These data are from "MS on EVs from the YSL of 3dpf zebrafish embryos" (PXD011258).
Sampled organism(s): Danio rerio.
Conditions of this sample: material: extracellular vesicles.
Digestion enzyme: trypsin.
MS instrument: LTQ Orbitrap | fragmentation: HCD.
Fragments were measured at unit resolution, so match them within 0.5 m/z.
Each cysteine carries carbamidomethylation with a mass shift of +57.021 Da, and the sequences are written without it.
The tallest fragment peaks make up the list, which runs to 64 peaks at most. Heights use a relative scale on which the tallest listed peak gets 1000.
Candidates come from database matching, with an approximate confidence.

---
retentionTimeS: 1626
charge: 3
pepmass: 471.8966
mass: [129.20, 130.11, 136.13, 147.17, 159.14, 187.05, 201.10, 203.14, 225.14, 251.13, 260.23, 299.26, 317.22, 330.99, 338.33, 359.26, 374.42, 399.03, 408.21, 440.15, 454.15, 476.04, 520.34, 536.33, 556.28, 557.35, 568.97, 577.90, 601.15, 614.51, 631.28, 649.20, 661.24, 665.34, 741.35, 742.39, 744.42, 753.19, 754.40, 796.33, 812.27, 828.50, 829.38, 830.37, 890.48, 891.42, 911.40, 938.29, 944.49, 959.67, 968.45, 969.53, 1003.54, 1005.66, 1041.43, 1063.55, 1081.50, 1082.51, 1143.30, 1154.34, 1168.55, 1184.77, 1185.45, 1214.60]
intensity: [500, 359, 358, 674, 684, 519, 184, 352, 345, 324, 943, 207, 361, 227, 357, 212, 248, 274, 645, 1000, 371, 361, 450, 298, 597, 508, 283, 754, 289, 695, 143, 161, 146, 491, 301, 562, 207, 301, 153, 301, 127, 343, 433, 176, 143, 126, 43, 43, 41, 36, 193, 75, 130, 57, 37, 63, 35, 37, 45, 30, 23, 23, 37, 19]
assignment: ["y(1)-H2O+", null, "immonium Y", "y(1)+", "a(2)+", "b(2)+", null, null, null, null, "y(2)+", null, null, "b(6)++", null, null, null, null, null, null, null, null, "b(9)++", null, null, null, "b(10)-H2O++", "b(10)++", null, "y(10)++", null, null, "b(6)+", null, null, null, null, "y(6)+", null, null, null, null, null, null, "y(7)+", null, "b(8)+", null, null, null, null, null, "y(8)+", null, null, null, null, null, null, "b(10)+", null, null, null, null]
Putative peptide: DASHLHSYQDIK
Confidence: very strong
Other possibilities: none close
Monoisotopic mass: 1412.6684 Da
Share of listed intensity explained: 37%
Backbone bonds with an ion: 8 of 11
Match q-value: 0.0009
Protein: Glycoprotein M6Bb isoform 1 (gpm6bb, A0AB13A7D1)
Organism: Danio rerio
Order not fixed by the main ion series: D1-A2, S3-H4, S7-Y8